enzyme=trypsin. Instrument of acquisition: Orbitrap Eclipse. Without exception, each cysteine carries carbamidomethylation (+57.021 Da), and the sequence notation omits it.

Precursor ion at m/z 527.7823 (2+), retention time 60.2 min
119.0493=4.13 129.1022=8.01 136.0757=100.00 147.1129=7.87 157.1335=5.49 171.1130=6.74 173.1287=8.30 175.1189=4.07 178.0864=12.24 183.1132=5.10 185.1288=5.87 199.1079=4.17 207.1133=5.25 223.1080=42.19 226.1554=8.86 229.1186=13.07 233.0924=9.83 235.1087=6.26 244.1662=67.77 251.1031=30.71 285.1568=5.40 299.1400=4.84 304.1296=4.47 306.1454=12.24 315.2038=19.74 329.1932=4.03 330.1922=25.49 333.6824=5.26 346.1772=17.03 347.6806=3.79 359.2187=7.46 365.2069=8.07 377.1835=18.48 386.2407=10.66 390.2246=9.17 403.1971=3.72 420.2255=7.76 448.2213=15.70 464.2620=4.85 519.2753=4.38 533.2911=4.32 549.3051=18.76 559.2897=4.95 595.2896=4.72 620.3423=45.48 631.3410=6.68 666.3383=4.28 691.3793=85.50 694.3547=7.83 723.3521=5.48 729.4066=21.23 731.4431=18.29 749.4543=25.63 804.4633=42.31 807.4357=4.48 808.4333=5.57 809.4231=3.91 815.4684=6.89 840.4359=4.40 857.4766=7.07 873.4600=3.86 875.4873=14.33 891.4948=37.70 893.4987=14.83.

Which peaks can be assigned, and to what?
y1 at 147.11, y2 at 244.17, y3 at 315.20, y4 at 386.24, y5 at 549.31, y6 at 620.34, y7 at 691.38, y8 at 804.46, y9 at 891.49, b2 at 251.10, y1-H2O at 129.10, y2-H2O at 226.16, b2-H2O at 233.09, b3-H2O at 346.18, a2 at 223.11, precursor-NH3++ at 519.28, int IA-CO at 157.13, int IA at 185.13, int AY-CO at 207.11, int AY at 235.11, int AAY at 306.15, int AAYA at 377.18, int YAAP at 403.20, immonium Y at 136.08

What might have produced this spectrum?
YSIAAYAAPK
ID confidence: 0.99

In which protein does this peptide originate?
Conserved alanine and glycine and valine rich protein (Rv2696c, I6XF31), residues 107 to 116.

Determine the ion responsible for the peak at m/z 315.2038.
m/z 315.2038 represents y3, namely the last 3 residues (APK), charge 1+.

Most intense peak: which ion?
m/z 136.0757 corresponds to immonium Y, i.e. the immonium ion of tyrosine.

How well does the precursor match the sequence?
With a calculated m/z of 527.7820, the error comes to +0.5 ppm.